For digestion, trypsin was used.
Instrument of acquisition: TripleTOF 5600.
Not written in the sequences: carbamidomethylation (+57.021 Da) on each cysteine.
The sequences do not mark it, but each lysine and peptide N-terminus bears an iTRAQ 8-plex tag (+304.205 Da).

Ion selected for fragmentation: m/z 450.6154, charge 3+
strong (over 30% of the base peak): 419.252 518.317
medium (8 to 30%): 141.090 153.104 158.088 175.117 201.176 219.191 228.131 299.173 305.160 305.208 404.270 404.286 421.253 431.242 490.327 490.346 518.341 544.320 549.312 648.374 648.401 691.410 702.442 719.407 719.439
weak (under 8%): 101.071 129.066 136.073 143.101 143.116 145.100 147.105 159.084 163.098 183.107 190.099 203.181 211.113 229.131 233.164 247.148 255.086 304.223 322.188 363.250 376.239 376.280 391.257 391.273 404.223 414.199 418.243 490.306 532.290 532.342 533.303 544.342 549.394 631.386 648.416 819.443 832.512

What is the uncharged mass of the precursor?
1348.824 Da. Working: subtract the proton mass 1.00728 from the m/z, then multiply by 3.

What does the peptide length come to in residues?
The peptide has 9 residues.

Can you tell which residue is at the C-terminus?
Arginine (R)

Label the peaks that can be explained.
{"175.12": "y1", "322.19": "y2", "421.25": "y3", "549.31": "y4", "648.37": "y5", "719.41": "y6", "832.51": "y7", "419.25": "b1", "518.32": "b2", "702.44": "b4", "158.09": "y1-NH3", "305.16": "y2-NH3", "404.22": "y3-NH3", "532.29": "y4-NH3", "391.26": "a1", "490.33": "a2", "228.13": "int. VQ", "101.07": "imm(Q)", "305.21": "intact tag", "229.13": "int. VQ isotope"}

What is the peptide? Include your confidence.
NVLAVQVFR
Estimated confidence: high
Alternatives: none in contention

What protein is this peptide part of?
beta-galactosidase (Ahy_B08g090863, A0A444Y0S2), residues 229 to 237 (not unique: other genes encoding it, 1).

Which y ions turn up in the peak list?
y1, y2, y3, y4, y5, y6 and y7.

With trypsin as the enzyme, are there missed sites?
It has none.

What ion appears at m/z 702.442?
m/z 702.442 is assigned as b4, that is, the first 4 residues (NVLA), charge 1+.